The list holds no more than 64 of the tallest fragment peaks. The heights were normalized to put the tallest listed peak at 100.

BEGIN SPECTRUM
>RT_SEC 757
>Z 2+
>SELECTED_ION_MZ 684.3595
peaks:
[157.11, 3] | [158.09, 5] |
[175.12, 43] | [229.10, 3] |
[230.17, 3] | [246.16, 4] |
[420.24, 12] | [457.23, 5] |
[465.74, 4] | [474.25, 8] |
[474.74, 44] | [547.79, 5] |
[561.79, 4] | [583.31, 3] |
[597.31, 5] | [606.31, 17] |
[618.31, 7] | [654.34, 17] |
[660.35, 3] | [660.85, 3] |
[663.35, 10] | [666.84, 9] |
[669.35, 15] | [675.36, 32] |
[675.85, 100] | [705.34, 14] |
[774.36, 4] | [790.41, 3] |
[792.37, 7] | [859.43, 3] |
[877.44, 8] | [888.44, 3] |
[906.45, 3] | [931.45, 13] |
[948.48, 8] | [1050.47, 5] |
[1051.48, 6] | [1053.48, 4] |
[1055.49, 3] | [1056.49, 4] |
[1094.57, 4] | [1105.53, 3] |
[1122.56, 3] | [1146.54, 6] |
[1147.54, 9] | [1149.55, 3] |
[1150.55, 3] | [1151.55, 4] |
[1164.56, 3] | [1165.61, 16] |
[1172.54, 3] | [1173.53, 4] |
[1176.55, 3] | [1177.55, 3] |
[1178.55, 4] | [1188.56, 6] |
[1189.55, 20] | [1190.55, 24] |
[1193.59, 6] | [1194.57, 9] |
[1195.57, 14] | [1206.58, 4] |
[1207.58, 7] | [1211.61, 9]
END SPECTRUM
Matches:
1. (tmtpro)-DSRSGSPMAR (secure)
Monoisotopic mass: 1366.6948 Da | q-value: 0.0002 | From protein: Myelin basic protein (Mbp, P04370) | Measured neutral mass: 1366.704 Da | Order taken from the database: S2-R3, G5-S6, P7-M8
Peak annotations: 157.11: y1-H2O; 158.09: y1-NH3; 175.12: y1; 229.10: PM internal; 246.16: y2; 420.24: b1; 457.23: y4-NH3; 465.74: y9-H2O^2; 474.25: y4; 474.74: y9^2; 561.79: b8^2; 597.31: b9^2; 618.31: y6; 675.36: parent-H2O^2; 675.85: parent-NH3^2; 705.34: y7; 790.41: b5-NH3; 877.44: b6-NH3; 931.45: y9-NH3; 948.48: y9; 1094.57: a8; 1105.53: b8-NH3; 1122.56: b8; 1165.61: a9; 1193.59: b9

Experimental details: The sample material stems from Mus musculus. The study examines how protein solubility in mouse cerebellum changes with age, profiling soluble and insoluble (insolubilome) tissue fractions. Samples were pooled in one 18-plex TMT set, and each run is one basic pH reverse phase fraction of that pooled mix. Sample details: run type: fraction series; material: cerebellum; fraction: 42. Protease used: trypsin. Mass spectrometer Orbitrap Exploris 480, fragmentation HCD.